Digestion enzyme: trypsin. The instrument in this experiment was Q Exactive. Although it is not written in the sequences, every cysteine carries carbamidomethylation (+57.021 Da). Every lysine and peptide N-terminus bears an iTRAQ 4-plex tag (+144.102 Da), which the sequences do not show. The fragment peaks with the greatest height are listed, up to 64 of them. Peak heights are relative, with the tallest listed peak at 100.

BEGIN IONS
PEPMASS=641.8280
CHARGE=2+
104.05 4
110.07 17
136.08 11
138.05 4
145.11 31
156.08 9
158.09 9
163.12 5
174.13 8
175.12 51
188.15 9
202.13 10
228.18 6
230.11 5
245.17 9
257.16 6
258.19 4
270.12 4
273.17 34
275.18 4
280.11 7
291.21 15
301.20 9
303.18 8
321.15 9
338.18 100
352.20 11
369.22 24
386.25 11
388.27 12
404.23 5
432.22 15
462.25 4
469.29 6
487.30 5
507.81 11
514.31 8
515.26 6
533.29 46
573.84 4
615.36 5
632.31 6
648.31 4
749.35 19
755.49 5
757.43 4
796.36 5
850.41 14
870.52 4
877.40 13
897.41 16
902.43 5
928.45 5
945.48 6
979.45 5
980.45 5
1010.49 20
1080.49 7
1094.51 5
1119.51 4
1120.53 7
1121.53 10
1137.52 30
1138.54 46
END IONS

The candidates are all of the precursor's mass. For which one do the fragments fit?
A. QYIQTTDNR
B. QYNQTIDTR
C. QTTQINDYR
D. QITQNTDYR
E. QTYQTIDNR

Option D. Compare the matched b and y ions: 3 for A, 3 for B, 5 for C, 10 for D and 3 for E.

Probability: 99%
Matched peaks:
136.08 → imm(Y)
145.11 → cleaved tag
158.09 → y1-NH3
175.12 → y1
230.11 → TQ internal
245.17 → a1
273.17 → b1
321.15 → y2-NH3
338.18 → y2
369.22 → b2-NH3
386.25 → b2
469.29 → b3-H2O
487.30 → b3
615.36 → b4
796.36 → y6
897.41 → y7
928.45 → b7-NH3
945.48 → b7
1010.49 → y8